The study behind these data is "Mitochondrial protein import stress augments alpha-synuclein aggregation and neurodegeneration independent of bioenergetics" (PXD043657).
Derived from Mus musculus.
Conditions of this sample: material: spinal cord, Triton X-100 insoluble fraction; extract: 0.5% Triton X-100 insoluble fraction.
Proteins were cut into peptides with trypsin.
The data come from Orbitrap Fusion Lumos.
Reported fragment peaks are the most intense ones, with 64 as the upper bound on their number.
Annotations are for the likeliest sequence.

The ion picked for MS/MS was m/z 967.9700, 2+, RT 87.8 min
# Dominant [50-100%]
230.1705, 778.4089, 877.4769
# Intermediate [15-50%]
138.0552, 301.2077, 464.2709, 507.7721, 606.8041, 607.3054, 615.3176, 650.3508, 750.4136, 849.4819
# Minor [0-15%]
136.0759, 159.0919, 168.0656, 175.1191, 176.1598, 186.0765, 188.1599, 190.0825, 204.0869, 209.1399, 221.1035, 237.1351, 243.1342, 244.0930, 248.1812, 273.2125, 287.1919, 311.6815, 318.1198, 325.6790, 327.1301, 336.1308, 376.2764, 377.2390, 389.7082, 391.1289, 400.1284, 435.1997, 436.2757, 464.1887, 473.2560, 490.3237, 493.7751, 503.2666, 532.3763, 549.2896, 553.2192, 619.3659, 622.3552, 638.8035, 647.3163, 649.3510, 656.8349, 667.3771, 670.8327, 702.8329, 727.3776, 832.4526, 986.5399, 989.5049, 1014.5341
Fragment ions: 190.0825 -> y2 +GN | 301.2077 -> b1 +(+229.16)-A | 464.2709 -> b2 +Y | 650.3508 -> b3 +W | 778.4089 -> b4 +Q | 877.4769 -> b5 +V | 1014.5341 -> b6 +H | 638.8035 -> b8^2 +M(+15.99)D | 702.8329 -> b9^2 +Q | 273.2125 -> a1 | 436.2757 -> a2 | 622.3552 -> a3 | 750.4136 -> a4 | 849.4819 -> a5 | 986.5399 -> a6 | 391.1289 -> int M(+15.99)DQ | 400.1284 -> int HM(+15.99)D | 136.0759 -> Y immonium | 159.0919 -> W immonium | 230.1705 -> intact tag
Candidate peptides:
  (+229.16)-AYWQVHM(+15.99)DQLEVGN (prob. 0.99)
Mass error: +3.1 ppm; Cleavages seen: 9 of 13; Measured neutral mass: 1933.925 Da